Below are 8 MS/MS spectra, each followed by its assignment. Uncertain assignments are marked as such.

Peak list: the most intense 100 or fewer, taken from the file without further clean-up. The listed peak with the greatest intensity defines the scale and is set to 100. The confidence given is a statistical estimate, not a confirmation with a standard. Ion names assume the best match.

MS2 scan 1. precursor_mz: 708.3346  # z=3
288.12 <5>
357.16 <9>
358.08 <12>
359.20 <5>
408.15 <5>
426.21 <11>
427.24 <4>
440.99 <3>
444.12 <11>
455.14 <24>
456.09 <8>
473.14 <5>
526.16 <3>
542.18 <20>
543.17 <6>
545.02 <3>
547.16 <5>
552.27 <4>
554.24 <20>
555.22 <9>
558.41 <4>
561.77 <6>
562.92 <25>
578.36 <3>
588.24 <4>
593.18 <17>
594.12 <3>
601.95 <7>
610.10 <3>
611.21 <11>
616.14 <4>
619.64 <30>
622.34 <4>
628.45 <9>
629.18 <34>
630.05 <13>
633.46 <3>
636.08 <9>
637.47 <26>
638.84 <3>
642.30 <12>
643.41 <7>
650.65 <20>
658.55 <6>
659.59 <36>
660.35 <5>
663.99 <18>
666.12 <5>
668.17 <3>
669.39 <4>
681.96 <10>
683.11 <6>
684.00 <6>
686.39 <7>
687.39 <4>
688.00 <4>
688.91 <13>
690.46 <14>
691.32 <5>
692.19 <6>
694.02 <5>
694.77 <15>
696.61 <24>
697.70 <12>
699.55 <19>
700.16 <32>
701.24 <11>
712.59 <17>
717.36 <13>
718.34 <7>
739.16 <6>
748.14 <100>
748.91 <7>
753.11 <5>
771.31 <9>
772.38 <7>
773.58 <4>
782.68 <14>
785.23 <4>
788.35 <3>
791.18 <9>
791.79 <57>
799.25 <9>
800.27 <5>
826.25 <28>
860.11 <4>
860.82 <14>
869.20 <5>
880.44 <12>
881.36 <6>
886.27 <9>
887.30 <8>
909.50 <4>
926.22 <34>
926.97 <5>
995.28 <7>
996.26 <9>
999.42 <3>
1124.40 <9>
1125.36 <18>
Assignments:
- y2, 288.12
- y3-H3PO4, 357.16
- b1, 358.08
- y4-H3PO4 or y8^2, 444.12
- y3, 455.14
- y3 isotope, 456.09
- y4, 542.18
- y4 isotope, 543.17
- b3, 554.24
- b3 isotope, 555.22
- y5-H2O, 611.21
- b8^2, 619.64
- y11^2, 622.34
- y5, 629.18
- y5 isotope, 630.05
- y6, 700.16
- y6 isotope, 701.24
- b10^2, 712.59
- b4, 717.36
- b4 isotope, 718.34
- b11^2, 748.14
- y7, 771.31
- y13^2, 785.23
- y8-H3PO4, 788.35
- b12^2, 791.79
- b5, 880.44
- b5 isotope, 881.36
- y8, 886.27
- b15-H3PO4^2, 926.22
- y9, 999.42
- b7, 1124.40
Rank 1: [TMT6plex]-QPVYYDELDAASSS[Phospho]LR [leaning, 70%]; else [TMT6plex]-QPVYYDELDAASS[Phospho]SLR [doubtful, 25%]
Too few site-determining ions to place the modification firmly.
Taxon: Homo sapiens

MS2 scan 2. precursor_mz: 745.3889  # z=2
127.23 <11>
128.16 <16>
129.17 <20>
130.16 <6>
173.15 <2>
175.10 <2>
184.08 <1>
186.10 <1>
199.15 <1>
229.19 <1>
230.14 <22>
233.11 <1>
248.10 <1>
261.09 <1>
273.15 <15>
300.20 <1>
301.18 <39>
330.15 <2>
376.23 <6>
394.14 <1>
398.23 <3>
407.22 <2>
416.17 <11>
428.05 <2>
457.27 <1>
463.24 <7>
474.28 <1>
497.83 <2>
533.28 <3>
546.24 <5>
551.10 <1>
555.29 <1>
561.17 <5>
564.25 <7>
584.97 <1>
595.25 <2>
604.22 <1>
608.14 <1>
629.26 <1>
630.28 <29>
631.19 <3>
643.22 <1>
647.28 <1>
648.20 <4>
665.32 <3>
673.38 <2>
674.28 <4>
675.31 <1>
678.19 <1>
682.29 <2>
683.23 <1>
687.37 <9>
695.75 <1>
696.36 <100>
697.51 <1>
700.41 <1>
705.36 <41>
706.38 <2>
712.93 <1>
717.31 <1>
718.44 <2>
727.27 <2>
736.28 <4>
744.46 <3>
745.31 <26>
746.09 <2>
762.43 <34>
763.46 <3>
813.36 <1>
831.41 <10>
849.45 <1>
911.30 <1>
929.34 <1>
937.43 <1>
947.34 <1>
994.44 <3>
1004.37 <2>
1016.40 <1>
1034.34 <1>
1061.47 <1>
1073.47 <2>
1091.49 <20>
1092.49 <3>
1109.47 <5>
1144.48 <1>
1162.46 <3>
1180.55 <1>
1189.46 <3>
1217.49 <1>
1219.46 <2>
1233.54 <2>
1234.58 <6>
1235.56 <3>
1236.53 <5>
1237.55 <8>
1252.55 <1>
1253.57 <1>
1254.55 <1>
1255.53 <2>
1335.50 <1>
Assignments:
- a1, 273.15
- b1, 301.18
- y1, 376.23
- b2, 398.23
- y6-H3PO4^2, 416.17
- y2, 463.24
- y7-H3PO4^2, 497.83
- a3, 533.28
- b3, 561.17
- y3, 564.25
- b4-H3PO4, 630.28
- b4-H3PO4 isotope, 631.19
- y4, 665.32
- precursor-H3PO4^2, 696.36
- b5-H3PO4, 727.27
- y5, 762.43
- y5 isotope, 763.46
- y6-H3PO4, 831.41
- y7-H3PO4, 994.44
- y8-H3PO4, 1091.49
- y8, 1189.46
Rank 1: [TMT6plex]-APYS[Phospho]PTTSK[TMT6plex] [confident, 98%]
Monoisotopic mass: 1488.7631 Da; Precursor error: +0.1 ppm; Taxon: Homo sapiens; Order not fixed by the main ion series: none

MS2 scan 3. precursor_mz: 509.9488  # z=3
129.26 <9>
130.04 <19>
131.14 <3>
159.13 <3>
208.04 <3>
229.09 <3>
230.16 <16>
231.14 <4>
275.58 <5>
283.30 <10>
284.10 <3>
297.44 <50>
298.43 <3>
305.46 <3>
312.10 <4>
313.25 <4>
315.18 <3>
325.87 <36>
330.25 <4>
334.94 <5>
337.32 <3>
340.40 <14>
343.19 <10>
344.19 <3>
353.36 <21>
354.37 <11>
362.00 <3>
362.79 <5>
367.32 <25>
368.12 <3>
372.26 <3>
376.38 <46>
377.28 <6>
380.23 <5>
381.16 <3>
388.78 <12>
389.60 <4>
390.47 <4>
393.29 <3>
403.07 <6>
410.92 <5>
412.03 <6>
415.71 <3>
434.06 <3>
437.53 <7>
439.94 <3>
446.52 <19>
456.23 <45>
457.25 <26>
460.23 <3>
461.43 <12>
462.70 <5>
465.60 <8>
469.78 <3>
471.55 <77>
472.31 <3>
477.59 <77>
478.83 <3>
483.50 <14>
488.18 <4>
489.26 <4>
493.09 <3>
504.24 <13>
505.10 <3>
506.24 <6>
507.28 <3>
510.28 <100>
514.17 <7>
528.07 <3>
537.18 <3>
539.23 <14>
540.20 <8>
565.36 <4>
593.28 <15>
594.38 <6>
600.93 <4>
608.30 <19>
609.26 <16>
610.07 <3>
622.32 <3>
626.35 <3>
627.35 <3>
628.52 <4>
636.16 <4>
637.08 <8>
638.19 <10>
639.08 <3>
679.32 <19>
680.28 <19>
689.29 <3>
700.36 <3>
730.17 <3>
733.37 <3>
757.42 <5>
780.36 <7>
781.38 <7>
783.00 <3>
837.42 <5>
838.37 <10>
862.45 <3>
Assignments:
- b3^2, 297.44
- a1, 315.18
- b4^2, 325.87
- y4-H3PO4^2, 340.40
- b1, 343.19
- b5-H2O^2, 367.32
- b5^2 or y1, 376.38
- b6^2, 412.03
- b7-H3PO4^2, 446.52
- b2, 456.23
- precursor-H3PO4^3, 477.59
- precursor-H2O^3, 504.24
- y2, 539.23
- a3, 565.36
- b3 or y8^2, 593.28
- y3-H3PO4, 608.30
- y4-H3PO4, 679.32
- y5-H3PO4, 780.36
- y6-H3PO4, 837.42
Rank 1: [TMT6plex]-IIHGTAS[Phospho]YK[TMT6plex] [leaning, 65%]; else [TMT6plex]-IIHGT[Phospho]ASYK[TMT6plex] [doubtful, 35%]
Too few site-determining ions to place the modification firmly.
Taxon: Homo sapiens

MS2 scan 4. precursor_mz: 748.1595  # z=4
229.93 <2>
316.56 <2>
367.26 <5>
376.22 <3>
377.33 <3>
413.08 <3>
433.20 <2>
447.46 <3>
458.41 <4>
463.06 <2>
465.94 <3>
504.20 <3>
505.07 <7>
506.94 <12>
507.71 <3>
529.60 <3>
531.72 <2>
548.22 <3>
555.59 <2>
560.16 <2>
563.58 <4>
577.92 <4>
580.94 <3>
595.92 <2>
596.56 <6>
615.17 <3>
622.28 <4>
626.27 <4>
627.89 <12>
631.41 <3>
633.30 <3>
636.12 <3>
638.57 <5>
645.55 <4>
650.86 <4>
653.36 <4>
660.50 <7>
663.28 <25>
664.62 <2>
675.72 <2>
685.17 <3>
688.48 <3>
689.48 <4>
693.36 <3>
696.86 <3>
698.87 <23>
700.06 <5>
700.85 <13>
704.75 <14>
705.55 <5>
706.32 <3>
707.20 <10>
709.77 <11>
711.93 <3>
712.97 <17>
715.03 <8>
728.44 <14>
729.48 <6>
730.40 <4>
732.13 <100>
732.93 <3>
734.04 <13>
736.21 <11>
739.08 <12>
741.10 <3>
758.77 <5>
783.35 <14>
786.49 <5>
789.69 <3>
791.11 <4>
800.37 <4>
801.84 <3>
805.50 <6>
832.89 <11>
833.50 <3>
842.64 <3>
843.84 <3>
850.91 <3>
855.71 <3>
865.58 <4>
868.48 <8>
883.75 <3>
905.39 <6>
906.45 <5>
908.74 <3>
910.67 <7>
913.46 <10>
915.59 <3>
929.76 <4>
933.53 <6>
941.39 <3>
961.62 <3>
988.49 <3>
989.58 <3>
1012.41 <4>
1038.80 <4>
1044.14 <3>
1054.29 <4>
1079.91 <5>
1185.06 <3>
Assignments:
- y1, 376.22
- b8^2, 506.94
- b10^2, 627.89
- b11^2, 663.28
- y7^2, 709.77
- b12^2, 712.97
- y8^2 or b6-NH3, 783.35
- b6, 800.37
- y9^2, 832.89
- b7, 913.46
Rank 1: [TMT6plex]-ELGGVDLVIEAVFEEM[Oxidation]S[Phospho]LK[TMT6plex]K[TMT6plex] [confident, 99%]
Monoisotopic mass: 2988.6103 Da; Precursor error: -0.5 ppm; Taxon: Homo sapiens; Order not fixed by the main ion series: E1-D6, I9-E10, E14-K19

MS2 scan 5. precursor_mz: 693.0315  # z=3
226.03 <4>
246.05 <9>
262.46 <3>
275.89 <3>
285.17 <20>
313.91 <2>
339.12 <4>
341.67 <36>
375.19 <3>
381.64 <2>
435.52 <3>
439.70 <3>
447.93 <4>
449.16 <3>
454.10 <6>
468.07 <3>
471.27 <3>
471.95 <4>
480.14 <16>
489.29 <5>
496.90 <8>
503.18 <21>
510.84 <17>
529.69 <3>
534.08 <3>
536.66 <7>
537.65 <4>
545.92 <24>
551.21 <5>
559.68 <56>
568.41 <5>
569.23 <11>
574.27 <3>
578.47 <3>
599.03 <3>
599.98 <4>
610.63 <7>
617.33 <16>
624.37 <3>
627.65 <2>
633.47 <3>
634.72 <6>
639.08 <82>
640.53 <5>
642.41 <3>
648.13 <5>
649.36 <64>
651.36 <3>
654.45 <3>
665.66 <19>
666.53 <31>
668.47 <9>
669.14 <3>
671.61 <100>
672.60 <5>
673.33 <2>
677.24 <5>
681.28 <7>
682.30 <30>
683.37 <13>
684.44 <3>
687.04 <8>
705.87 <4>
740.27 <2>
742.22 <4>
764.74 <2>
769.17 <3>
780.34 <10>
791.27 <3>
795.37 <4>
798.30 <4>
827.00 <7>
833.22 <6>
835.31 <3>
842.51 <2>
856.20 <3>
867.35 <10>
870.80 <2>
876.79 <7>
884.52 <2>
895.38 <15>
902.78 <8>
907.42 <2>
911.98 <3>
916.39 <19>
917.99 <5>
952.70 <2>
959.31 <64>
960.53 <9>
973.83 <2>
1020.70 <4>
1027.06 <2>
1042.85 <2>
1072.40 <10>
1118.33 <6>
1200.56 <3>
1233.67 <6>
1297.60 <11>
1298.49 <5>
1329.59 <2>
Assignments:
- y2, 246.05
- b3-H3PO4^2, 285.17
- b4-H3PO4^2, 341.67
- y3, 375.19
- y8^2, 480.14
- b6^2, 503.18
- b7-H3PO4^2, 510.84
- y9^2, 536.66
- b7^2, 559.68
- b3-H3PO4, 569.23
- a3, 639.08
- y11^2, 649.36
- b4-H3PO4 or b9^2, 682.30
- precursor-H2O^3, 687.04
- y12^2, 705.87
- y13-H3PO4^2, 740.27
- b4, 780.34
- b11^2, 795.37
- b13-H3PO4^2, 867.35
- b13^2, 916.39
- y8, 959.31
- y9, 1072.40
- y10, 1200.56
- y11, 1297.60
- y11 isotope, 1298.49
Rank 1: [TMT6plex]-RNS[Phospho]LPQIPM[Oxidation]LNLEAR [confident, 99%]
Monoisotopic mass: 2076.0754 Da; Precursor error: -1.3 ppm; Taxon: Homo sapiens; Order not fixed by the main ion series: R1-S3, P8-N11, A14-R15

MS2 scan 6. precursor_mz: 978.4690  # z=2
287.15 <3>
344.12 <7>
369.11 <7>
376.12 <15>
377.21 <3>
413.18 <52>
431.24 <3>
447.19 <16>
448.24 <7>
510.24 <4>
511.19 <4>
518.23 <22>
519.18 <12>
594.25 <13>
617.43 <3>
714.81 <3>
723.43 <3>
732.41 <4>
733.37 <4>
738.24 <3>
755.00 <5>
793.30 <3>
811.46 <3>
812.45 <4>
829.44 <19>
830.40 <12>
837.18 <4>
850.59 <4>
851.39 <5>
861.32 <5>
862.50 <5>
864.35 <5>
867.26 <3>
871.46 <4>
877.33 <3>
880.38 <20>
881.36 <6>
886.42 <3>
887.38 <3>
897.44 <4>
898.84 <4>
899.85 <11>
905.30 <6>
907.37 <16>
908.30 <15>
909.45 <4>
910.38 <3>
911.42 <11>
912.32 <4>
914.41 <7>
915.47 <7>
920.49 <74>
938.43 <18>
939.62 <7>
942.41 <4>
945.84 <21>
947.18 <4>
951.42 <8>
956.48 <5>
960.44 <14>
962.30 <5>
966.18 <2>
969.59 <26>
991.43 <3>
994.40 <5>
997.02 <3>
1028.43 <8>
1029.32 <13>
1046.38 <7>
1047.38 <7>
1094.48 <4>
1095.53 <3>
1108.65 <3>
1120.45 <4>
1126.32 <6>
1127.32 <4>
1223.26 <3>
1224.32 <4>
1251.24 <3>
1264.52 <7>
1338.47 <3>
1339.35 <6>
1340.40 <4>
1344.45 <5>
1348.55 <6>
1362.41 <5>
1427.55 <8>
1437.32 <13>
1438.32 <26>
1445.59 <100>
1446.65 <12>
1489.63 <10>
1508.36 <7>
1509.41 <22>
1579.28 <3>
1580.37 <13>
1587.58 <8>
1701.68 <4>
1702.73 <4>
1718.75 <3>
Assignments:
- b1, 287.15
- b2, 344.12
- y3, 369.11
- b3-H3PO4, 413.18
- b4-H3PO4, 510.24
- b3, 511.19
- y5, 594.25
- b6-H3PO4, 793.30
- b7-H3PO4, 864.35
- b7, 962.30
- precursor-H2O^2, 969.59
- y9, 994.40
- b11-H3PO4, 1264.52
- b11-H2O, 1344.45
- y12, 1348.55
- y13, 1445.59
- y13 isotope, 1446.65
- b13-H3PO4, 1489.63
- b13, 1587.58
Rank 1: [TMT6plex]-GGS[Phospho]PPWAANSQPQPPR [confident, 98%]
Monoisotopic mass: 1954.9254 Da; Precursor error: -1.0 ppm; Taxon: Homo sapiens; Order not fixed by the main ion series: P5-A7, A8-Q11, P12-Q13, P14-R16

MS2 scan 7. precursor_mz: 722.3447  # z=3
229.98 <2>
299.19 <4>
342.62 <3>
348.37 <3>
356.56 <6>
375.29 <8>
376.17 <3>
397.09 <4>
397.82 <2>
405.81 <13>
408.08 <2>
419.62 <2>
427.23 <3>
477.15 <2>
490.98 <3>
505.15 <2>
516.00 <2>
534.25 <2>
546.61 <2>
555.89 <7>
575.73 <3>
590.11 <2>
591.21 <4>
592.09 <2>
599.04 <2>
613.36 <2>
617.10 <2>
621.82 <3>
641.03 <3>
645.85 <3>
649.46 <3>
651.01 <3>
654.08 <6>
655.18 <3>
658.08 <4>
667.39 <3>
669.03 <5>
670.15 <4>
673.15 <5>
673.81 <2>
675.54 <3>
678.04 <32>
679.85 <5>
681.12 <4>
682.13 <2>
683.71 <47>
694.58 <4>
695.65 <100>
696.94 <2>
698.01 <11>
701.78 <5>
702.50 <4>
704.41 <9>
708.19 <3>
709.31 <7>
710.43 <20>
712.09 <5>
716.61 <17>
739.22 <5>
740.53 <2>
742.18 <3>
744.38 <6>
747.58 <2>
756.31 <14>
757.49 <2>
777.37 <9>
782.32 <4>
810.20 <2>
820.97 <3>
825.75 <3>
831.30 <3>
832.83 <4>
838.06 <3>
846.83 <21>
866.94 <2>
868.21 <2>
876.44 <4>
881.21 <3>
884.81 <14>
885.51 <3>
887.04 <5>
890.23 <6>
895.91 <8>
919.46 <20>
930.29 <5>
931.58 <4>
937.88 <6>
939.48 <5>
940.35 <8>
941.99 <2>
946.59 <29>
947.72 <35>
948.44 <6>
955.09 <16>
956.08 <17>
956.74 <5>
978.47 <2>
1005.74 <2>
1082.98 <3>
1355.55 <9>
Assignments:
- b4-H3PO4^2, 356.56
- b1, 397.09
- b4^2, 405.81
- b2-H3PO4, 427.23
- y5, 591.21
- b9-H3PO4^2, 645.85
- b3, 654.08
- b3 isotope, 655.18
- y12^2, 678.04
- b10-H3PO4^2, 695.65
- precursor-H2O^3, 716.61
- y13^2, 756.31
- y7, 777.37
- b4, 810.20
- b12^2, 831.30
- b13-H3PO4^2, 846.83
- y15^2, 884.81
- b13^2, 895.91
- y8, 940.35
- y12, 1355.55
Rank 1: [TMT6plex]-S[Phospho]QERPGNFYVSSESIR [confident, 99%]
Monoisotopic mass: 2164.0153 Da; Precursor error: -1.4 ppm; Taxon: Homo sapiens; Order not fixed by the main ion series: Q2-E3, P5-F8, V10-S11, S14-R16

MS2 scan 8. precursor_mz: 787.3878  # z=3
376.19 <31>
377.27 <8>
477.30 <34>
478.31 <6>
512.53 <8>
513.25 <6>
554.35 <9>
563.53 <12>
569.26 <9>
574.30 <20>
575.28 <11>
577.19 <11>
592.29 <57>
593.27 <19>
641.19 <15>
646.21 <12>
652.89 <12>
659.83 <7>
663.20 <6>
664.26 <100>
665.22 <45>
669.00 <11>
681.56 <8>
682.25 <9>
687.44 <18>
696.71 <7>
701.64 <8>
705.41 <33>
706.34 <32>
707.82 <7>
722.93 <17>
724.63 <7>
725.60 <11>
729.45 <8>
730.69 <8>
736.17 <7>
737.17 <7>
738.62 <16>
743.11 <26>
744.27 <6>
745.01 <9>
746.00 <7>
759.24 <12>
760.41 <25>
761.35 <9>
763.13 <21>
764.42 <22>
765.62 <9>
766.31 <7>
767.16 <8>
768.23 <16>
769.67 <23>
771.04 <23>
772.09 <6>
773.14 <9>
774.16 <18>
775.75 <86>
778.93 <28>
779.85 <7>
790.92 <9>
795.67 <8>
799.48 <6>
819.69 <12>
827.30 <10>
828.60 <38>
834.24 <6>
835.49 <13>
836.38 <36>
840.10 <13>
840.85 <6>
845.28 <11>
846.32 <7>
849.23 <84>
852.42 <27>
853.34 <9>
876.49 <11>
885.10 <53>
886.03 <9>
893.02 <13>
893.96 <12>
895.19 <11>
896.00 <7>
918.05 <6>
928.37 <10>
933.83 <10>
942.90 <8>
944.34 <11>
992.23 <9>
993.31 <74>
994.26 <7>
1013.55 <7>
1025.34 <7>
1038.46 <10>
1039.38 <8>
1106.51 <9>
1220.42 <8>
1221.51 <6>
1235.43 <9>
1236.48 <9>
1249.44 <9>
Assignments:
- y1, 376.19
- y1 isotope, 377.27
- y2, 477.30
- y2 isotope, 478.31
- y8^2, 563.53
- b9-H3PO4^2, 569.26
- y3-H2O, 574.30
- b3, 577.19
- y3, 592.29
- y3 isotope, 593.27
- b11-H3PO4^2, 641.19
- b4-H2O, 646.21
- b10-H2O^2, 652.89
- b4, 664.26
- b4 isotope, 665.22
- y4, 705.41
- b13^2, 828.60
- b14-H3PO4^2, 836.38
- y13^2, 849.23
- y5, 852.42
- y5 isotope, 853.34
- b14^2, 885.10
- y15^2, 928.37
- b16^2, 993.31
- b7, 1025.34
- y7, 1038.46
- y7 isotope, 1039.38
- b9, 1235.43
Rank 1: [TMT6plex]-EM[Oxidation]ASPPS[Phospho]PLSGEFLDTK[TMT6plex] [fairly confident, 90%]; else [TMT6plex]-EM[Oxidation]AS[Phospho]PPSPLSGEFLDTK[TMT6plex] [doubtful, 5%]
Too few site-determining ions to place the modification firmly.
Monoisotopic mass: 2359.1424 Da; Precursor error: -0.4 ppm; Order not fixed by the main ion series: E1-M2, P5-S7, P8-L9, G11-E12

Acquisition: Source species: Homo sapiens. The instrument used was Orbitrap Fusion. Expect fragment mass errors of up to 0.5 m/z.